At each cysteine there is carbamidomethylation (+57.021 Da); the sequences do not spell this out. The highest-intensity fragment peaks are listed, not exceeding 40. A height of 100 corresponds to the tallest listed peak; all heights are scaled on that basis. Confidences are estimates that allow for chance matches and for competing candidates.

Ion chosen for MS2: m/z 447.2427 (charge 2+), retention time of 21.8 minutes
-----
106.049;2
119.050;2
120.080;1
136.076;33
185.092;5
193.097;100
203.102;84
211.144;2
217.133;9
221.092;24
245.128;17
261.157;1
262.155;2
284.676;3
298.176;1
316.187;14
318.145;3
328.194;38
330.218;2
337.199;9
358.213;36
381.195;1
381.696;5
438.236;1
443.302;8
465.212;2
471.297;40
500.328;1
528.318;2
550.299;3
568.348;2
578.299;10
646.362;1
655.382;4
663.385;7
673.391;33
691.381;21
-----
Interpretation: GYPFILPS, 99%
Elemental formula: C45H64N8O11
Intensity explained: 86%
Neutral mass: 892.471 Da
Assigned peaks: 193.097 is a2, 203.102 is y2, 471.297 is internal-PFIL, 358.213 is internal-PFI, 136.076 is imm. Y, 673.391 is y6, 221.092 is b2, 691.381 is b6, 245.128 is internal-PF, 316.187 is y3, 578.299 is b5, 217.133 is internal-PF-CO, 663.385 is a6, 185.092 is y2-H2O, 655.382 is y6-H2O, 550.299 is a5, 318.145 is b3, 465.212 is b4, 568.348 is internal-PFILP, 211.144 is internal-LP, 106.049 is y1, 120.080 is imm. F, 438.236 is p-H2O++, 261.157 is internal-FI, 298.176 is y3-H2O

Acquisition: Digested with trypsin.